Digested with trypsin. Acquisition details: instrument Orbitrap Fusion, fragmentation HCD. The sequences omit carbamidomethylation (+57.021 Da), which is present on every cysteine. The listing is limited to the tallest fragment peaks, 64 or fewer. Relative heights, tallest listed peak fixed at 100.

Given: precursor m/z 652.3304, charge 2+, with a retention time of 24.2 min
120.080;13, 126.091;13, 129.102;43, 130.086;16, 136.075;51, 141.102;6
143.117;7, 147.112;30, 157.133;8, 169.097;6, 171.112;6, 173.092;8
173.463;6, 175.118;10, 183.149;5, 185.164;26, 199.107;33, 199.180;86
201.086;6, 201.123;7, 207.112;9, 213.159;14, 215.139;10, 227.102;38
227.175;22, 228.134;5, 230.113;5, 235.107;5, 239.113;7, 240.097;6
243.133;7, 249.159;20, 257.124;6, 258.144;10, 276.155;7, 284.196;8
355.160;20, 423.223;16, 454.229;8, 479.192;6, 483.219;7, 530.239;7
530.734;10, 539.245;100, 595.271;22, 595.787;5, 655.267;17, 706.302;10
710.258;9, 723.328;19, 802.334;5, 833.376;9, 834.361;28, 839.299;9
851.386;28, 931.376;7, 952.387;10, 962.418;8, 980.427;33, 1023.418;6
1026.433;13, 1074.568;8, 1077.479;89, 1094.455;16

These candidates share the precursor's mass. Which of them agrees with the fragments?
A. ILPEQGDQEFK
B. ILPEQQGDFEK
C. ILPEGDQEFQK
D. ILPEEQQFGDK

B, which is ILPEQQGDFEK. The number of matched b and y ions is 9 for A, 11 for B, 7 for C and 7 for D.

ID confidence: 0.99
Assigned peaks: 120.080 (immonium F) | 129.102 (y(1)-18) | 130.086 (y(1)-17) | 147.112 (y(1)) | 199.107 (int(PE-28)) | 199.180 (a(2)) | 227.102 (int(PE)) | 227.175 (b(2)) | 257.124 (int(QQ)) | 258.144 (y(2)-18) | 276.155 (y(2)) | 355.160 (int(PEQ)) | 423.223 (y(3)) | 483.219 (int(PEQQ)) | 530.239 (y(9)-18(2+)) | 530.734 (y(9)-17(2+)) | 539.245 (y(9)(2+)) | 595.271 (y(5)) | 595.787 (y(10)(2+)) | 655.267 (int(PEQQGD)) | 706.302 (y(6)-17) | 723.328 (y(6)) | 833.376 (y(7)-18) | 834.361 (y(7)-17) | 851.386 (y(7)) | 962.418 (y(8)-18) | 980.427 (y(8)) | 1077.479 (y(9))